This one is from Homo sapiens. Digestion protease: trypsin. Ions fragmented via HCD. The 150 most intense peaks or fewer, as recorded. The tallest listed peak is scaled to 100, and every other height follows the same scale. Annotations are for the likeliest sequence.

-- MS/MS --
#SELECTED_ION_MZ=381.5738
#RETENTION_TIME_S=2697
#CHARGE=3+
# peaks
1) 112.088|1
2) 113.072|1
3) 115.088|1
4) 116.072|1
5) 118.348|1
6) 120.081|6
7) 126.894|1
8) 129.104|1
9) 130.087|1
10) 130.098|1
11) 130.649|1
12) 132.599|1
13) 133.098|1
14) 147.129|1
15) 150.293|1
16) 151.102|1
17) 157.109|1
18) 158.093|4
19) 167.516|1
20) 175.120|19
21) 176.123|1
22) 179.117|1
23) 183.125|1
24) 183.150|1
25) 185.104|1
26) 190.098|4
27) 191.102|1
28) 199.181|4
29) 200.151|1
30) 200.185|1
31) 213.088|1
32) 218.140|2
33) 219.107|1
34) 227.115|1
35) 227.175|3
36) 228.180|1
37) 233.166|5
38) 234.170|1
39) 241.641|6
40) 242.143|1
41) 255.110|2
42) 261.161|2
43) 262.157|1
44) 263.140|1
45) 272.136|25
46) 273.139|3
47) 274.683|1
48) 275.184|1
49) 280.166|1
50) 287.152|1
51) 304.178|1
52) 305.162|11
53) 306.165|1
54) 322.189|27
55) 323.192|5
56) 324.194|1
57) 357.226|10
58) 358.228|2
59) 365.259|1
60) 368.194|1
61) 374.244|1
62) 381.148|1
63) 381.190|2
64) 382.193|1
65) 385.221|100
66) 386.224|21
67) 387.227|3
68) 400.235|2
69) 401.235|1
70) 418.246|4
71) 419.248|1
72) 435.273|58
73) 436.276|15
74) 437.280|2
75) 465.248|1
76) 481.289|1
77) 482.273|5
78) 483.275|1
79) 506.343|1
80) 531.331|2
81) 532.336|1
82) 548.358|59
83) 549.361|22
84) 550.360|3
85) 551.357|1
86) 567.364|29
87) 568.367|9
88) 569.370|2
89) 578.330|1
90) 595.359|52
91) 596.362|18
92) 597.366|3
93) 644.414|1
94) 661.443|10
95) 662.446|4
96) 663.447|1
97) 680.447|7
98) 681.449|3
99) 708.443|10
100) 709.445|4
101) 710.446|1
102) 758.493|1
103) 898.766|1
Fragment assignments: 175.12 = y1, 322.19 = y2, 435.27 = y3, 218.14 = y3(2+), 548.36 = y4, 274.68 = y4(2+), 661.44 = y5, 758.49 = y6, 272.14 = b2, 385.22 = b3, 482.27 = b4, 241.64 = b4(2+), 595.36 = b5, 708.44 = b6, 157.11 = y1-H2O, 158.09 = y1-NH3, 304.18 = y2-H2O, 305.16 = y2-NH3, 418.25 = y3-NH3, 531.33 = y4-NH3, 644.41 = y5-NH3, 255.11 = b2-NH3, 368.19 = b3-NH3, 465.25 = b4-NH3, 578.33 = b5-NH3, 357.23 = a3, 567.36 = a5, 680.45 = a6, 199.18 = int. LL-CO, 227.18 = int. LL, 233.17 = int. LF-CO, 261.16 = int. LF, 374.24 = int. LLF, 112.09 = imm(R-NH3), 120.08 = imm(F), 176.12 = y1 13C, 200.19 = int. LL-CO 13C, 228.18 = int. LL 13C, 234.17 = int. LF-CO 13C, 242.14 = b4(2+) 13C, 273.14 = b2 13C, 306.17 = y2-NH3 13C, 323.19 = y2 13C, 324.19 = y2 13C2, 358.23 = a3 13C, 386.22 = b3 13C, 387.23 = b3 13C2, 419.25 = y3-NH3 13C, 436.28 = y3 13C, 437.28 = y3 13C2, 483.28 = b4 13C, 532.34 = y4-NH3 13C, 549.36 = y4 13C, 550.36 = y4 13C2, 568.37 = a5 13C, 569.37 = a5 13C2, 596.36 = b5 13C, 597.37 = b5 13C2, 662.45 = y5 13C, 663.45 = y5 13C2, 681.45 = a6 13C, 709.45 = b6 13C, 710.45 = b6 13C2
Proposed peptide: RDLPLLLFR (confidence 99%)
Modifications: none
Error: +2.1 ppm
From protein: D-3-phosphoglycerate dehydrogenase (PHGDH, O43175)
Organism: Homo sapiens